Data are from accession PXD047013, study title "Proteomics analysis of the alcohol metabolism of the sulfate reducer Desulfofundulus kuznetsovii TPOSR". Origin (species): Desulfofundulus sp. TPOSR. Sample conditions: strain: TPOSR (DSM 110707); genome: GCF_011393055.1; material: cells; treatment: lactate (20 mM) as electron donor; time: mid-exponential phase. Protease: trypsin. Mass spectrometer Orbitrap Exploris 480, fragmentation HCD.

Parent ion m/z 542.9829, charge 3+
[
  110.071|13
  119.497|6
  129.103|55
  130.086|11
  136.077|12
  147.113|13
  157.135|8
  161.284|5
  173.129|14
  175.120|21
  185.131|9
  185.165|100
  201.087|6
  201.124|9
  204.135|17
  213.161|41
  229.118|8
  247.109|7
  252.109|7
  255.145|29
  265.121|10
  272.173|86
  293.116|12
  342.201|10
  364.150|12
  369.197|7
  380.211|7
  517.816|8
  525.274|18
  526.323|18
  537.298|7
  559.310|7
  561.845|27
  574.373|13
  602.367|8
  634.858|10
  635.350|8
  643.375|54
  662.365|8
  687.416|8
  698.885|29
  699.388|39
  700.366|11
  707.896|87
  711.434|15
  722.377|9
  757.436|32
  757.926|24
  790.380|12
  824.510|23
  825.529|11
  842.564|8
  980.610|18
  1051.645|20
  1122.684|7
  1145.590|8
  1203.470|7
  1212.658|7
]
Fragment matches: 110.071 (imm H), 129.103 (y1-H2O), 130.086 (y1-NH3), 136.077 (imm Y), 147.113 (y1), 185.165 (a2), 201.124 (int VE-CO), 204.135 (y2), 213.161 (b2), 229.118 (int VE), 252.109 (int HN), 265.121 (int EY-CO), 293.116 (int EY), 342.201 (b3), 364.150 (int EYA), 517.816 (y10-NH3++), 526.323 (y10++), 537.298 (p-NH3+++), 561.845 (y11++), 574.373 (y5), 634.858 (y12-NH3++), 643.375 (y12++), 698.885 (y13-H2O++), 699.388 (y13-NH3++), 707.896 (y13++), 711.434 (y6), 757.436 (y14++), 824.510 (y7), 980.610 (y9), 1051.645 (y10), 1122.684 (y11)
Proposed sequence: IVEYAAGVLHNKKGK (firm)
Precursor error: +0.9 ppm
Bonds covered: 11 of 14
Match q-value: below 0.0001
Protein: Ferredoxin (SAMN02745219_02238, A0A1M6I7X9)
Residues: 256-270